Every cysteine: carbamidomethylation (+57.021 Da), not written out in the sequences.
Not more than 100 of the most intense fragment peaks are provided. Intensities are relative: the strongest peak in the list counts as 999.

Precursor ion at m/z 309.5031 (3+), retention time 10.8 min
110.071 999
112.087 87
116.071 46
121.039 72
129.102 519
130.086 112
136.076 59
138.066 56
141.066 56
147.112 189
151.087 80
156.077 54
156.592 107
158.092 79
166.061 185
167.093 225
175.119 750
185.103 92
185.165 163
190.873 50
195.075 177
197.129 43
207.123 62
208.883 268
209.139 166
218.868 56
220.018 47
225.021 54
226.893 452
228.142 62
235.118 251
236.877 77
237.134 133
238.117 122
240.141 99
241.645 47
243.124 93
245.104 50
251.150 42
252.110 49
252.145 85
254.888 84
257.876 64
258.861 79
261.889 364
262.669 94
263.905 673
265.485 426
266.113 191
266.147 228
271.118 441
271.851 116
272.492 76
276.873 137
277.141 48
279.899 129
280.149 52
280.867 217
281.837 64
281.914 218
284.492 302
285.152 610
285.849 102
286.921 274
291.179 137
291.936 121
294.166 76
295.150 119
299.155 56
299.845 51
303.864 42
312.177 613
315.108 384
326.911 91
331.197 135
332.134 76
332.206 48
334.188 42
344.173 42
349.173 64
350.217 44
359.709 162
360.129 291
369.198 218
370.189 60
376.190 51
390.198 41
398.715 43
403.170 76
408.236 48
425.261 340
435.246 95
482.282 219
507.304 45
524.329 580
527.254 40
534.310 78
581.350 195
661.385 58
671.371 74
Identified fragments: 175.12 (y1 +R), 312.18 (y2 +H), 156.59 (y2++), 425.26 (y3 +I), 524.33 (y4 +V), 262.67 (y4++), 661.39 (y5 +H), 331.20 (y5++), 266.11 (b3 +AN[Ammonia-loss]P), 403.17 (b4 +H), 158.09 (y1-NH3), 294.17 (y2-H2O), 295.15 (y2-NH3), 408.24 (y3-NH3), 507.30 (y4-NH3), 141.07 (a2), 238.12 (a3), 332.13 (N[Ammonia-loss]PH internal), 334.19 (PHV internal), 350.22 (HVI internal), 110.07 (immonium H), 112.09 (immonium R-NH3)
What it could be:
1. AN[Ammonia-loss]PHVIHR, 70%
2. none of these, 30%

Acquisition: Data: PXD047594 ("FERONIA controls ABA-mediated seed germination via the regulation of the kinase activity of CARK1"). Sample origin: Arabidopsis thaliana. Sample details: material: immunoprecipitated protein; extract: immunoprecipitation, tryptic digest. Enzyme: trypsin. Instrument: Q Exactive HF (fragmentation by HCD).